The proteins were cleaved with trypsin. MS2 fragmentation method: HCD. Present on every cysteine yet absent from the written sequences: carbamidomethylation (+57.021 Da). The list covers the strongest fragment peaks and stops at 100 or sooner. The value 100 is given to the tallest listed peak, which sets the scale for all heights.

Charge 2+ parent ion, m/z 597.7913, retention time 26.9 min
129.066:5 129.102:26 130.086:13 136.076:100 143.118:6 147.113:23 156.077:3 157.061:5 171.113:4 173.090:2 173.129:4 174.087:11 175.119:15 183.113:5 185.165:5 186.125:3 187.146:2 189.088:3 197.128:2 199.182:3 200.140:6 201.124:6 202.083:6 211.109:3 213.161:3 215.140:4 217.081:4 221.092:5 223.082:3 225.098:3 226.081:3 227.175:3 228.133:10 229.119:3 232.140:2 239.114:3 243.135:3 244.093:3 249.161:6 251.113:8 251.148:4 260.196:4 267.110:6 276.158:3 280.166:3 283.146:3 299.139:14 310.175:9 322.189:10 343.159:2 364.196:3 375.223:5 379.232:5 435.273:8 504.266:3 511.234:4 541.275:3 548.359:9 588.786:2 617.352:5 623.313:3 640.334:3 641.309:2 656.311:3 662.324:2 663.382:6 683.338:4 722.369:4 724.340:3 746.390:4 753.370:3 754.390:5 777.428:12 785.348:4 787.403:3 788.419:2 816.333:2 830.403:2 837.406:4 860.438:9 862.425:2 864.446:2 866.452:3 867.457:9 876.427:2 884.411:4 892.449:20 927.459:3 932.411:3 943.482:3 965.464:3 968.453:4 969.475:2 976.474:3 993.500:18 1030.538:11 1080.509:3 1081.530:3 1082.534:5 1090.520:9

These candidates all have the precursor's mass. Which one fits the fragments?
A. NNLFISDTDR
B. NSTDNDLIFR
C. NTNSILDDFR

Choice B, NSTDNDLIFR. For the b and y ions, the match counts are 1 for A, 9 for B and 2 for C.

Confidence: 0.99
Marked peaks: 174.087 a2; 175.119 y1; 202.083 b2; 322.189 y2; 435.273 y3; 548.359 y4; 588.786 parent-H2O++; 663.382 y5; 777.428 y6; 892.449 y7; 976.474 y8-NH3; 993.500 y8
Likely interfering peptide: YGLNELEVEK/2 at m/z 597.31, with 147.113 y1; 221.092 b2; 276.158 y2; 375.223 y3; 504.266 y4; 617.352 y5; 746.390 y6; 860.438 y7; 1030.538 y9